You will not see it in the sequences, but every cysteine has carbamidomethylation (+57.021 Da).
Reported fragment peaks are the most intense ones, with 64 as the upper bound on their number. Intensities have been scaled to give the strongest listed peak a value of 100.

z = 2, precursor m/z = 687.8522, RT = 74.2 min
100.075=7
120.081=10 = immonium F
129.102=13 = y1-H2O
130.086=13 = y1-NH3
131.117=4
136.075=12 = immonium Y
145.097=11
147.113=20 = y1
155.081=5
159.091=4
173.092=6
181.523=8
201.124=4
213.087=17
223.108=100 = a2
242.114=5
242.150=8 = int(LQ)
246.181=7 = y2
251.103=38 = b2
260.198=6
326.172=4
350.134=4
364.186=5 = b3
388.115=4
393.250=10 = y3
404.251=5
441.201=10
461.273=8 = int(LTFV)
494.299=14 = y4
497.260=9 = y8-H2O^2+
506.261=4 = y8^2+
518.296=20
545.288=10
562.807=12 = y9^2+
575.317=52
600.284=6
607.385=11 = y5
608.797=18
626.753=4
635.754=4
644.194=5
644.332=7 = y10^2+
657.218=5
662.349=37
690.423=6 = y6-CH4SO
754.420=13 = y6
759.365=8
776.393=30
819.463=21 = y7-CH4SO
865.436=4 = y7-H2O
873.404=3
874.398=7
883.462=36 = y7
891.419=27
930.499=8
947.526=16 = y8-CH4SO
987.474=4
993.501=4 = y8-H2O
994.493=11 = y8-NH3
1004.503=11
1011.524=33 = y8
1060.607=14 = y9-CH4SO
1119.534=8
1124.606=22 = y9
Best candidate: SYLQEM[Oxidation]LTFVK, probability 0.99
Calculated mass: 1373.6901 Da
Error: -0.2 ppm
Intensity explained: 57%
Protein: Cytochrome b-c1 complex subunit 7 (KIW84_060807, A0A9D4W0N2)
Residues: 92-102
Protein's organism: Pisum sativum

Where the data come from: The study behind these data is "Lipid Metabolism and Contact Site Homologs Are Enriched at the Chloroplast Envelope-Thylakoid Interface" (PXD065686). Sample source (organism): Lathyrus oleraceus. Sample details: material: chloroplast membrane fraction; extract: sucrose gradient membrane fraction, in-gel tryptic digest. Protease: trypsin. Mass spectrometer: Orbitrap Eclipse.